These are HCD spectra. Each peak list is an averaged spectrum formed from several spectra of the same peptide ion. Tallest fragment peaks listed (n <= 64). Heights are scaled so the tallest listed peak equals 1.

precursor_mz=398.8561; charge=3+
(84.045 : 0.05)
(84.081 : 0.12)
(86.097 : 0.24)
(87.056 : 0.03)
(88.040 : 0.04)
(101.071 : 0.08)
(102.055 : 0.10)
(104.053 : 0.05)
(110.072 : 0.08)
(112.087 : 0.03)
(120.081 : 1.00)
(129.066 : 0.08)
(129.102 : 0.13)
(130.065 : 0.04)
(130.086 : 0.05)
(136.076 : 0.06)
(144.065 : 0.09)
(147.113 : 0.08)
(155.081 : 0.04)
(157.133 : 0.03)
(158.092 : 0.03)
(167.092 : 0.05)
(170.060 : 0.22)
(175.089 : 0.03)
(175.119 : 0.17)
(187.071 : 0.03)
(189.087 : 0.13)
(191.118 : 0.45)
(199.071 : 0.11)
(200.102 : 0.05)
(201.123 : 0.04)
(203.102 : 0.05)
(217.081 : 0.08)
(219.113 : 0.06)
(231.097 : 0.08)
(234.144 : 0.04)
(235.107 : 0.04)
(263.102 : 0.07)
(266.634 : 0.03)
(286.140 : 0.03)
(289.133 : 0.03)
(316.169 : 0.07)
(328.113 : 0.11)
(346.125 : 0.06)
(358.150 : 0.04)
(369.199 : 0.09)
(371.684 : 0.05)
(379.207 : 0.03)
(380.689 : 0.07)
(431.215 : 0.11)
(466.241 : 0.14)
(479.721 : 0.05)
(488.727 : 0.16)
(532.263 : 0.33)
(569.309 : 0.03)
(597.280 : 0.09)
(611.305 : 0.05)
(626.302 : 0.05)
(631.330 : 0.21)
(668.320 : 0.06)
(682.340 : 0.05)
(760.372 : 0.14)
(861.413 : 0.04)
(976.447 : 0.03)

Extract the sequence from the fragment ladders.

The 3+ precursor at m/z 398.8561 corresponds to a neutral mass of 1193.546 Da.

y ladder, starting at 19.018 for water plus a proton, read from the C-terminus:
y1 175.119: +156.101 = R
y ion 369.199: +194.080 = a mass that would fit G + H
y ion 532.263: +163.064 = Y
y ion 631.330: +99.067 = V
y ion 760.372: +129.042 = E
y ion 861.413: +101.041 = T
y ion 976.447: +115.034 = D
Last y -> MH+ (whole peptide): 218.11 = a mass that would fit A + F

From these steps alone: (218.11 Da)DTEVY(194.080 Da)R.

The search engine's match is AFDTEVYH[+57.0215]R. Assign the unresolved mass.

- AF: calculated 218.106, observed 218.11
- H[+57.0215]: calculated 194.080, observed 194.080
The whole peptide comes to 1193.547 Da, against 1193.546 measured.

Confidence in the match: secure, 99%
Annotation: 84.045: Imm-E-18, 88.040: Imm-D, 102.055: Imm-E, 110.072: Imm-H, 112.087: Imm-R-17, 120.081: Imm-F, 136.076: Imm-Y, 158.092: y1-17, 175.119: y1, 189.087: DT-28 internal, 191.118: a2, 199.071: DT-18 internal, 203.102: TE-28 internal, 217.081: DT internal, 219.113: b2, 231.097: TE internal, 235.107: FD-28 internal, 263.102: FD internal, 266.634: y3(2+), 316.169: y4(2+), 328.113: DTE-18 internal, 346.125: DTE internal, 358.150: YH[+57.0215] internal, 369.199: y2, 371.684: y5-18(2+), 380.689: y5(2+), 431.215: y6(2+), 479.721: y7-18(2+), 488.727: y7(2+), 532.263: y3, 631.330: y4, 760.372: y5, 861.413: y6, 976.447: y7